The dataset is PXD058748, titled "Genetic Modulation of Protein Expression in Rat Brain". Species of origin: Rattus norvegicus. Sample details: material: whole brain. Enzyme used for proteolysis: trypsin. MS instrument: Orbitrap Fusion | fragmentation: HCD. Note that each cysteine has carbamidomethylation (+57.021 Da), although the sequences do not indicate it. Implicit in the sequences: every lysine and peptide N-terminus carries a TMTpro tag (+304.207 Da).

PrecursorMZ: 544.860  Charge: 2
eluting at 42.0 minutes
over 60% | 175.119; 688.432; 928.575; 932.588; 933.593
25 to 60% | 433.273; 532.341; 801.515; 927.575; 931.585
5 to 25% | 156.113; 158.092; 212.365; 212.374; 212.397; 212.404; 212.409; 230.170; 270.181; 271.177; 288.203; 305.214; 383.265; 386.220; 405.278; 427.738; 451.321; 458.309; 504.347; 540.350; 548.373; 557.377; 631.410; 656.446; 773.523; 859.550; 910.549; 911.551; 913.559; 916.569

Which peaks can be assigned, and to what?
y1 +R = 175.119, y2 +I = 288.203, y4 +GL = 458.309, y5 +V = 557.377, y6 +V = 656.446, b1 +Q = 433.273, b2 +V = 532.341, b3 +V = 631.410, b4 +G = 688.432, b5 +L = 801.515, y1-17 = 158.092, y2-17 = 271.177, y5-17 = 540.350, a1 = 405.278, a2 = 504.347, a5 = 773.523, int(VGL) = 270.181, int(VGLI) = 383.265, whole tag = 305.214

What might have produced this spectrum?
QVVGLIR (secure)

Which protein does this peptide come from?
SH3 and multiple ankyrin repeat domains protein 3 (Shank3, Q9JLU4), residues 644 to 650; it is shared, with other genes numbering 2.

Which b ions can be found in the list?
b1, b2, b3, b4 and b5.

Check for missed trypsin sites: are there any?
Zero missed sites.

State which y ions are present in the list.
y1, y2, y4, y5 and y6.